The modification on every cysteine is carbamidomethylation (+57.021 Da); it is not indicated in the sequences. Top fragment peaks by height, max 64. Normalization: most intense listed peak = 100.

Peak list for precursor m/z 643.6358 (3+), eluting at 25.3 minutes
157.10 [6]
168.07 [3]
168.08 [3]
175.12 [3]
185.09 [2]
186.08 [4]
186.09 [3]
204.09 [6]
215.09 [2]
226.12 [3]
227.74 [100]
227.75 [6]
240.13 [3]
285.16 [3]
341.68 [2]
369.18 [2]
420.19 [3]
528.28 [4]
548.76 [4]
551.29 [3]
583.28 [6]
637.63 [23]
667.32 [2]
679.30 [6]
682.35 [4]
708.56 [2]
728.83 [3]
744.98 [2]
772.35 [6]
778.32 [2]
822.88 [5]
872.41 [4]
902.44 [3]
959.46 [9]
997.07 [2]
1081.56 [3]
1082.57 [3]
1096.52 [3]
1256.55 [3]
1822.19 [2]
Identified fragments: 175.12 is y1+ +R | 583.28 is y5+ | 682.35 is y6+ +V | 341.68 is y6++ | 902.44 is y8+ +GY | 959.46 is y9+ +G | 1096.52 is y10+ +H | 548.76 is y10++ | 1256.55 is y11+ +C | 679.30 is y12++ +T | 728.83 is y13++ +V | 772.35 is y14++ +S | 822.88 is y15++ +T | 872.41 is y16++ +V | 186.09 is b2+ +QG | 285.16 is b3+ +V | 168.08 is b2-H2O+ | 369.18 is b4-NH3+ | 637.63 is precursor-H2O+++
Likeliest peptide: QGVTSVTCHGGYVYSTGR
Chance of being right: 0.99
Alternatives: -
Modifications: only the fixed ones
Formula: C81H125N25O28S
Explained intensity: 37%
Bonds covered: 12 of 17
Precursor neutral mass: 1927.886 Da
Stretches of unproven order: Q1-G2, G11-Y12, Y14-G17

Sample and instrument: The peptides result from digestion with trypsin. Which fragmentation method? HCD.